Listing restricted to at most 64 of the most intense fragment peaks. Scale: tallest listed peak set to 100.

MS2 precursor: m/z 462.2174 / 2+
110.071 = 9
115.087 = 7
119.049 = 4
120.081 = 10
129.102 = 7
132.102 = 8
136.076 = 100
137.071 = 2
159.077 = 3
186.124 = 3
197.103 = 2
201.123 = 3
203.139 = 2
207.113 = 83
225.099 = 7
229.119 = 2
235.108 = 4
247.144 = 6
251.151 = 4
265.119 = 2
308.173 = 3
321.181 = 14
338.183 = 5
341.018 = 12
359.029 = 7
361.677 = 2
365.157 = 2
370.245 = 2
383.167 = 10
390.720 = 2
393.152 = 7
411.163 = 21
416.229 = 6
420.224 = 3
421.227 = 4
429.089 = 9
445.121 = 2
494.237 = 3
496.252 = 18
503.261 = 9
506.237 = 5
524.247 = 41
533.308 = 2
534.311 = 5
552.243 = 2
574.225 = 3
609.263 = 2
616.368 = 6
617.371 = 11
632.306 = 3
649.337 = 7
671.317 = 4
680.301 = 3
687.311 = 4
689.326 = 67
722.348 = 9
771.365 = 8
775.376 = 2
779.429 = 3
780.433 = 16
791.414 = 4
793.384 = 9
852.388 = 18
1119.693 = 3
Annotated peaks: immonium H 110.071; immonium F 120.081; immonium Y 136.076; int. SH-CO 197.103; a2+ 207.113; int. SH 225.099; b2+ 235.108; int. HL 251.151; int. SHL 338.183; int. GESH 411.163; y3+ 416.229; y4+ 503.261; y5+ 632.306; y6-H2O+ 671.317; y6+ 689.326; y7+ 852.388
Best hit: AYGESHLF (confidence 0.99)
Elemental formula: C43H58N10O13; Precursor mass error: +1.9 ppm; Matched intensity: 54%; Protein match: Collagen alpha-1(VI) chain (COL6A1, P12109); Protein positions: 997-1004; Measured neutral mass: 922.420 Da

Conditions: The sample comes from Homo sapiens. Recorded for this sample: material: primary tumor tissue (large intestine); clinical group: colorectal adenocarcinoma; extract: HLA class I peptides (W6/32 immunoprecipitation). No digest: the peptides were measured without adding a protease. Instrument of acquisition: Orbitrap Ascend.